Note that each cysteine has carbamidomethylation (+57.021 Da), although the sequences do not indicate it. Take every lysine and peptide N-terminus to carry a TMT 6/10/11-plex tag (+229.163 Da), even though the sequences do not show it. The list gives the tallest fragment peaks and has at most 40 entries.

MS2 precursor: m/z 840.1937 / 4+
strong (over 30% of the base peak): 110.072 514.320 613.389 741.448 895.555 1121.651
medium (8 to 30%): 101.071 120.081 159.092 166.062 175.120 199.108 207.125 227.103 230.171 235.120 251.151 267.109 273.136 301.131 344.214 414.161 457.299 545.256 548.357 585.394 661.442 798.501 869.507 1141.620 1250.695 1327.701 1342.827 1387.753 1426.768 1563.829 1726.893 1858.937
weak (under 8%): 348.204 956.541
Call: NLGVQQSQGWVHYMIHEPEPHILLFR [high]
Precursor mass error: +0.4 ppm; Matched intensity: 95%; Protein: Cyclin-dependent kinases regulatory subunit 1 (CKS1B, P61024); Taxon: Homo sapiens; Order not fixed by the main ion series: Q8-G9, M14-I15, P18-E19, L23-F25
Peak annotations:
ion	m/z
imm. Q	101.071
imm. H	110.072
imm. F	120.081
imm. W	159.092
y(1)	175.120
internal EP-CO	199.108
internal PH-CO	207.125
internal EP	227.103
cleaved tag	230.171
internal PH	235.120
internal IH	251.151
internal HE	267.109
internal HY-CO	273.136
internal HY	301.131
b(1)	344.214
internal PHI	348.204
b(2)	457.299
b(3)	514.320
internal HYMI	545.256
y(4)	548.357
a(4)	585.394
b(4)	613.389
y(5)	661.442
b(5)	741.448
y(6)	798.501
b(6)	869.507
y(7)	895.555
b(7)	956.541
y(9)	1121.651
b(9)	1141.620
y(10)	1250.695
b(10)	1327.701
y(11)	1387.753
b(11)	1426.768
b(12)	1563.829
b(13)	1726.893

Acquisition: Material from Homo sapiens was analysed. Conditions of this sample: strain: iPSC line with NKX2-1 GFP and SFTPC tdTomato reporters; material: iPSC-derived alveolar epithelial type 2 cells; genotype: doxycycline-inducible KRAS G12D in AAVS1; extract: whole proteome; tmt mix: doxycycline vs vehicle. Enzyme: trypsin. Which instrument? Q Exactive HF-X. Charge deconvolution was applied to those fragments whose charge was readable.